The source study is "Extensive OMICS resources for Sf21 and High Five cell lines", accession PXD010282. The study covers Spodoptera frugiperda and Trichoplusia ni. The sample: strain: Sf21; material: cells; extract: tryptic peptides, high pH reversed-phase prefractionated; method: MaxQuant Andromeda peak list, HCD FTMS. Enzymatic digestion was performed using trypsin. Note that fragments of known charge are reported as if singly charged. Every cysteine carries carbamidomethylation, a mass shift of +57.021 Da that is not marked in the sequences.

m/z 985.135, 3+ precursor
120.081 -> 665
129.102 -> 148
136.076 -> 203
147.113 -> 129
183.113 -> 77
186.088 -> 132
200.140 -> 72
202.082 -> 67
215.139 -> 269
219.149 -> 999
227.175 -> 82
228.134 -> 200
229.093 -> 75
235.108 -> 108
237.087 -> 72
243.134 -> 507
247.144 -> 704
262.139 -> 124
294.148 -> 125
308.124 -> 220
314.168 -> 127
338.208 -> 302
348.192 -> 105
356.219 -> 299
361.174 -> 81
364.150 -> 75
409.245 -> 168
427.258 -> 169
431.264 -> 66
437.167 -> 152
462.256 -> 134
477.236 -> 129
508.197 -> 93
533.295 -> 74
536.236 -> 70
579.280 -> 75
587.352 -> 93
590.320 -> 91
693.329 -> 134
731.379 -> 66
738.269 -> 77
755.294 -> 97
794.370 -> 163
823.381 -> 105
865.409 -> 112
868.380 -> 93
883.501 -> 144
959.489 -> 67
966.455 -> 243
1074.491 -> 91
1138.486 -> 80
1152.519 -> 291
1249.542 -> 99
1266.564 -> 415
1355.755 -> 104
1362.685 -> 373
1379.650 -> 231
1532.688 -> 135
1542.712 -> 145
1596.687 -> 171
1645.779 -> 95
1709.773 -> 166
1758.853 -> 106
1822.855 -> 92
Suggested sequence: FVINSDNNNIIILETDHNAYTEEM[+15.9949]K (90%)
Mods: oxidation on M24
Protein: Splicing factor 3B subunit 3 (LOC118272436, A0A2H1W0W3)
Residues: 780-804
Observed mass: 2952.383 Da
Annotation: 219.149 (a_2), 247.144 (b_2), 120.081 (imm. F), 338.208 (int ILE-18), 356.219 (int ILE), 136.076 (imm. Y), 1596.687 (y_13), 1709.773 (y_14), 129.102 (y_1-18), 1532.688 (y_13-64), 147.113 (y_1), 294.148 (y_2), 1758.853 (y_15-64), 823.381 (y_7-64), 1645.779 (y_14-64), 1822.855 (y_15), 1074.491 (y_9-64), 1138.486 (y_9)